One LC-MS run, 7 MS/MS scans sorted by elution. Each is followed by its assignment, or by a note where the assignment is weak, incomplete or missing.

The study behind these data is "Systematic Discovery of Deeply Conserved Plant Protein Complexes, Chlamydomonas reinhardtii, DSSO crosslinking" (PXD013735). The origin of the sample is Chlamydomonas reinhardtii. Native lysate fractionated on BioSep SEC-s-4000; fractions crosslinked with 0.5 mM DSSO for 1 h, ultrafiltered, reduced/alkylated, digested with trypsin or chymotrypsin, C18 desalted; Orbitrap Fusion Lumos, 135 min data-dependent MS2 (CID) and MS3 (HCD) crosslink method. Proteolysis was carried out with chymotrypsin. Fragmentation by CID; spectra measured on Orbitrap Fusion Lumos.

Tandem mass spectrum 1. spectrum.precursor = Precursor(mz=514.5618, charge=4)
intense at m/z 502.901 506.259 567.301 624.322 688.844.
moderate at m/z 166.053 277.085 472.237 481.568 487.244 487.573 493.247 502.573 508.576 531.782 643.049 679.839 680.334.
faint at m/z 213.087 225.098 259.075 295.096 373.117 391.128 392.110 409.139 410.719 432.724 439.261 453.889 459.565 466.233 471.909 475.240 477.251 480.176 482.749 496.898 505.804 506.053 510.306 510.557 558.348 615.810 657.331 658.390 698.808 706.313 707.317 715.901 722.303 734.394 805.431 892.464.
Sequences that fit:
  KGIKVVDAESKQKVRKEL (prob. 0.60)
  something else (prob. 0.40)
Ion assignments: 643.049: y17(3+) | 439.261: y11(3+) | 715.901: y12(2+) | 510.306: p-NH3(4+) | 658.390: y11(2+) | 558.348: y9(2+) | 510.557: p-NH3(4+) 13C

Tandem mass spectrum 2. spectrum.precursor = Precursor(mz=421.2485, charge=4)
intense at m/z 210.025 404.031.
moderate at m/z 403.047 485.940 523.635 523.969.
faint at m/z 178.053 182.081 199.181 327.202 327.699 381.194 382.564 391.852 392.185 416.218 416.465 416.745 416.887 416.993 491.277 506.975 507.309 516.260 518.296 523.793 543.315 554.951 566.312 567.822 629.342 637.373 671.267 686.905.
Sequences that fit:
  LLKGHERPLTQVKY (prob. 0.90)
Residues the ladder does not order: K3-T10
Ion assignments: 523.969: y13(3+) 13C | 523.635: y13(3+) | 485.940: y12(3+) | 686.905: b12(2+) | 416.993: p-NH3(4+) | 382.564: b10(3+) | 416.745: p-H2O(4+) | 182.081: y1 | 199.181: a2 | 637.373: b11(2+)

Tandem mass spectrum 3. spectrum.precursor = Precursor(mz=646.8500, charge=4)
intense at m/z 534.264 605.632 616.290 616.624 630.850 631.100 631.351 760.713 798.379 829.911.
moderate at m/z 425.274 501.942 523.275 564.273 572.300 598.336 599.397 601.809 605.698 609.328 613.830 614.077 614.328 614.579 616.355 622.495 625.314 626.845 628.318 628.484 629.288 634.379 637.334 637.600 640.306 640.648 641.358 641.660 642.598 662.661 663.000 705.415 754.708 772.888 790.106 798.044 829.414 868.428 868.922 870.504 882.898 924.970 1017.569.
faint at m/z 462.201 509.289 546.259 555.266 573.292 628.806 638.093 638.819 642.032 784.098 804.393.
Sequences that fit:
  SRKVKHIQGDRM(ox)DFPEVERKL (prob. 0.90)
Residues the ladder does not order: S1-K5, G9-D13, P15-L21
Ion assignments: 631.100: p-CH4SO(4+) 13C | 631.351: p-CH4SO(4+) 13C2 | 630.850: p-CH4SO(4+) | 523.275: b13(3+) | 1017.569: y8 | 572.300: b14(3+) | 599.397: b5 | 663.000: y16(3+) 13C | 870.504: y7 | 425.274: b7(2+) | 868.922: y14(2+) 13C | 924.970: y15(2+) | 868.428: y14(2+) | 662.661: y16(3+) | 642.598: p-NH3(4+) | 509.289: y8(2+) | 804.393: y13(2+)

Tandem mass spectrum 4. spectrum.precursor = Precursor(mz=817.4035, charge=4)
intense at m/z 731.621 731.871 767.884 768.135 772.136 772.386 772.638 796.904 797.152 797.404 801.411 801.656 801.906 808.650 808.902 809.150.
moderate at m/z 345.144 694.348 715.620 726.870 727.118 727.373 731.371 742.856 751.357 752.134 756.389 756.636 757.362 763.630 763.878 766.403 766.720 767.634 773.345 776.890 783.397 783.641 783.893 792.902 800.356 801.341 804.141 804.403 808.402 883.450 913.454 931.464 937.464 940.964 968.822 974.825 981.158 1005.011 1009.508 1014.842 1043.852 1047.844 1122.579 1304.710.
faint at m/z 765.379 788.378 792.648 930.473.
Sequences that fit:
  HSTKSGEETTSLKDYVTRM(ox)KEGQKAIYY (prob. 0.90)
Residues the ladder does not order: K4-L12, Y15-K24, A25-I26
Ion assignments: 801.906: p-CH4SO(4+) 13C2 | 801.656: p-CH4SO(4+) 13C | 801.411: p-CH4SO(4+) | 1014.842: y26(3+) | 974.825: b26(3+) | 883.450: y14(2+) | 1043.852: y27(3+) | 751.357: b14(2+) | 940.964: y15(2+) | 345.144: y2 | 1005.011: y16(2+) | 981.158: y25(3+) | 913.454: b24(3+)

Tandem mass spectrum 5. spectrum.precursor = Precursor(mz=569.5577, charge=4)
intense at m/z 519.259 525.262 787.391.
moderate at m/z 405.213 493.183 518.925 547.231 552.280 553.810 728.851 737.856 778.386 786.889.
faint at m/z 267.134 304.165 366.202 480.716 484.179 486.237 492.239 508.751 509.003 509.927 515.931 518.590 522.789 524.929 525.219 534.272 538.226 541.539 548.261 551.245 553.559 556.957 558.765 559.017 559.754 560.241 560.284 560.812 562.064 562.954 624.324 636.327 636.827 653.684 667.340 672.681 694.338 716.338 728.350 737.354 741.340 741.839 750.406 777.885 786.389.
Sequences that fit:
  STKGM(ox)RVPGGMKVIEEAVEKL (prob. 0.40)
  STKGMRVPGGM(ox)KVIEEAVEKL (prob. 0.20)
  something else (prob. 0.40)
These differ only in where the modification sits.
Ion assignments under the best match: 553.810: p-CH4SO(4+) 13C | 553.559: p-CH4SO(4+) | 672.681: b19(3+) | 653.684: y18(3+) | 750.406: y14(2+)

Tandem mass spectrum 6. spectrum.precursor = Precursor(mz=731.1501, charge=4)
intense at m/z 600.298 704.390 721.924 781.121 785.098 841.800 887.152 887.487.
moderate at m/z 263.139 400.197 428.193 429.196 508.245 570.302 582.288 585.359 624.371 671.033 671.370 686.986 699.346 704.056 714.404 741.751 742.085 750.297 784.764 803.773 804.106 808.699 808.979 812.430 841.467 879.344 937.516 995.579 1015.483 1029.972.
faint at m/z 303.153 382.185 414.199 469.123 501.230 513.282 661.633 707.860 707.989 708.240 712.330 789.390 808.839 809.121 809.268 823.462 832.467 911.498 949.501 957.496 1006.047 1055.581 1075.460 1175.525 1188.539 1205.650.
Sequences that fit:
  NHVSGLIDAPEKIESPPILVIEGLHPF (prob. 0.90)
Residues the ladder does not order: N1-I18, P26-F27
Ion assignments: 887.487: b25(3+) 13C | 841.800: b24(3+) 13C | 887.152: b25(3+) | 785.098: b22(3+) 13C | 704.390: b20(3+) 13C | 841.467: b24(3+) | 804.106: b23(3+) 13C | 570.302: y5 | 784.764: b22(3+) | 400.197: y3 | 742.085: b21(3+) 13C | 263.139: y2 | 741.751: b21(3+) | 704.056: b20(3+) | 671.370: b19(3+) 13C | 812.430: y7 | 803.773: b23(3+) | 699.346: y6 | 671.033: b19(3+) | 1055.581: b20(2+) | 1006.047: b19(2+) | 513.282: y4 | 382.185: y3-H2O | 911.498: y8 | 949.501: b18(2+)

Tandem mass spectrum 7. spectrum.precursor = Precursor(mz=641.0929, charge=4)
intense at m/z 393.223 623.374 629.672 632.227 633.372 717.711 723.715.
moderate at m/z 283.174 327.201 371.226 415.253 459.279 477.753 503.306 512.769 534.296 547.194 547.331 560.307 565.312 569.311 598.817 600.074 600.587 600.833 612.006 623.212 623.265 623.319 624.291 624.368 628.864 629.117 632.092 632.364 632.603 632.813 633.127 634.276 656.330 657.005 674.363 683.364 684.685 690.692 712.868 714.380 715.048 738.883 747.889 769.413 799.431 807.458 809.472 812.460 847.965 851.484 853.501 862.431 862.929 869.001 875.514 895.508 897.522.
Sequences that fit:
  GPQSRTVEVLEDLLRAGM(ox)TVARF (prob. 0.99)
Residues the ladder does not order: G1-V9, A16-M18, A21-R22
Ion assignments: 723.715: b20(3+) | 393.223: y3 | 747.889: y13(2+) | 799.431: b22(3+) | 569.311: y10(2+) | 534.296: b10(2+) | 712.868: b13(2+) | 598.817: b11(2+) | 683.364: y12(2+) | 690.692: b19(3+) | 674.363: y12-H2O(2+) | 512.769: y9(2+) | 656.330: b12(2+) | 738.883: y13-H2O(2+) | 565.312: b15(3+) | 477.753: b9(2+) | 657.005: b18(3+) | 769.413: b14(2+) | 560.307: y10-H2O(2+)